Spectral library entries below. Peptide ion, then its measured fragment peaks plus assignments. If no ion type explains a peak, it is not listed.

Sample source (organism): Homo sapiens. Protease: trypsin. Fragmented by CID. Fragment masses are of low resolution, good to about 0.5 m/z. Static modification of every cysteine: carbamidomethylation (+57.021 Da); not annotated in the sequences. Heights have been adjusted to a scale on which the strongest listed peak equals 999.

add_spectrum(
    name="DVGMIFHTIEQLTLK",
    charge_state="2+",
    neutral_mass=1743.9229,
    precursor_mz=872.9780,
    moz=[403.3,602.5,663.5,731.7,766.1,800.5,801.6,815.8,844.7,864.0,945.8,946.8,1082.8,1083.8,1143.8,1229.8,1230.9,1271.8,1272.9,1343.0],
    rel_int=[161,130,236,184,243,264,165,999,262,267,402,291,598,390,142,784,452,134,115,145],
    ann=["b4","y5","b6","y6","y13++","b7","b7 M+1","y14++","y7","prec-H2O++","y8","y8 M+1","y9","y9 M+1","b10","y10","y10 M+1","b11","b11 M+1","y11"]
)
Confidence in the match: strong

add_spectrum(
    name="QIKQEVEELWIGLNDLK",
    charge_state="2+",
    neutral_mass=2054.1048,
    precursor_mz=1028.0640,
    moz=[659.6,660.7,708.6,709.6,726.6,772.7,834.7,907.9,958.7,959.8,964.5,984.8,1079.9,1080.9,1098.0,1200.9,1201.9,1265.9,1283.9,1330.0,1330.9,1379.0,1380.0,1380.9,1397.0,1550.2,1558.2,1779.1,1780.3],
    rel_int=[999,222,121,126,112,429,134,450,866,178,141,109,336,262,136,233,115,109,175,466,342,201,583,170,362,127,170,388,169],
    ann=["y6","y6 M+1","b6-H2O","b6-NH3","b6","y7","y14-H2O++","y15++","y8","y8 M+1","y16++","b8","b9-H2O","b9-H2O M+1","b9","y10","y10 M+1","b10-H2O","b10","y11","y11 M+1","b11-H2O","b11-NH3","b11-NH3 M+1","b11","b13-NH3","y13","b15-NH3","b15-NH3 M+1"]
)
Confidence in the match: very strong